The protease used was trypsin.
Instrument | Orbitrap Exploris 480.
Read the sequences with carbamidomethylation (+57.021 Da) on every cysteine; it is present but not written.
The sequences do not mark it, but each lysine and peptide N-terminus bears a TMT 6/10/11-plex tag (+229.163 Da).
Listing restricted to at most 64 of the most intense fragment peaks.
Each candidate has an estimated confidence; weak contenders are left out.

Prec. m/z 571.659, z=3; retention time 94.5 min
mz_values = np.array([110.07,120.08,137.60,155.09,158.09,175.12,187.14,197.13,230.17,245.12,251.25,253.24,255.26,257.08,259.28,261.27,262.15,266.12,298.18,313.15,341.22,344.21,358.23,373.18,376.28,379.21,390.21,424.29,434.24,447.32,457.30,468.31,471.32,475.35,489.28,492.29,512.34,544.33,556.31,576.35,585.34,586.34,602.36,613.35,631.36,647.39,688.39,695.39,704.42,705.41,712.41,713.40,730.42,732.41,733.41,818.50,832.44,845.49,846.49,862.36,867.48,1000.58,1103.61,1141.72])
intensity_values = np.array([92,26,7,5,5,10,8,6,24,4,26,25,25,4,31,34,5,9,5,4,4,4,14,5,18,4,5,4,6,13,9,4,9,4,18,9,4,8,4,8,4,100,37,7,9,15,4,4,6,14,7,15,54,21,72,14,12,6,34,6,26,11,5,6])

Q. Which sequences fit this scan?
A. QIDFIHQLVQSR [confident, 99%]

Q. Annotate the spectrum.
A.
b3+	586.34
immonium H	110.07
b4+	733.41
y6+	730.42
y5+	602.36
b5+	846.49
immonium F	120.08
y7+	867.48
whole tag	230.17
y4+	489.28
y6-NH3+	713.40
a4+	705.41
b1+	358.23
a5+	818.50
y1+	175.12
b2+	471.32
HQ internal	266.12
y6-H2O+	712.41
y7++	434.24
y1-NH3+	158.09
y3-NH3+	373.18
y3+	390.21
y2+	262.15
y5-NH3+	585.34
QLV internal	341.22
b7++	556.31
y2-NH3+	245.12
IHQ internal	379.21